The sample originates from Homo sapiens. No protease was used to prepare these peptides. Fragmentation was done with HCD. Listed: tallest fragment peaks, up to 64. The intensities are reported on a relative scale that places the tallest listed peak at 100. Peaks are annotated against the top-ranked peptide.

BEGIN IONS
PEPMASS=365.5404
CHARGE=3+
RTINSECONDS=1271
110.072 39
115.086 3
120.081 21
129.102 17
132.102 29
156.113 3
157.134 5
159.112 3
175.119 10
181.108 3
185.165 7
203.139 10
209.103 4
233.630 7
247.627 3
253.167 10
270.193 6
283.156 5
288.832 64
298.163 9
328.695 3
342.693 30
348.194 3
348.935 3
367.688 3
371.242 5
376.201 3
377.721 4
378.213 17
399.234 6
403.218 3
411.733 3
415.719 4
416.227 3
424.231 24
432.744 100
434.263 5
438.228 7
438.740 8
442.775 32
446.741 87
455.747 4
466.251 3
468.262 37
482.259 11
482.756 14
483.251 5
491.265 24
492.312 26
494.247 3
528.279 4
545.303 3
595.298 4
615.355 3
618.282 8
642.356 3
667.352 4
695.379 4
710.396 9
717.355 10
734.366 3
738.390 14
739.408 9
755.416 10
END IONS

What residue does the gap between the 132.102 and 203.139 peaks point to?
Subtraction gives 71.037, which matches the residue mass of alanine (A) (71.037).

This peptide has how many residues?
Residues: 9.

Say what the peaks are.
[(132.10, "y1 +L"), (203.14, "y2 +A"), (491.27, "y8++"), (270.19, "b2 +LR"), (399.23, "b3 +E"), (528.28, "b4 +E"), (342.69, "b5++ +R"), (755.42, "b6 +A"), (378.21, "b6++"), (446.74, "b7++ +H"), (482.26, "b8++ +A"), (482.76, "y8-NH3++"), (253.17, "b2-NH3"), (667.35, "b5-NH3"), (738.39, "b6-NH3"), (438.23, "b7-NH3++"), (371.24, "a3"), (494.25, "ERAH internal"), (110.07, "imm. H")]

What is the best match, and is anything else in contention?
LREERAHAL
Assignment confidence: 0.99

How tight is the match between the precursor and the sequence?
Theory gives m/z 365.5404; the error is then +0.1 ppm.

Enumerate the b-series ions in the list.
b2, b3, b4, b5, b6, b7 and b8.

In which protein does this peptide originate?
Epsin-1 (EPN1, Q9Y6I3), residues 140 to 148.

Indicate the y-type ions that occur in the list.
y1, y2 and y8.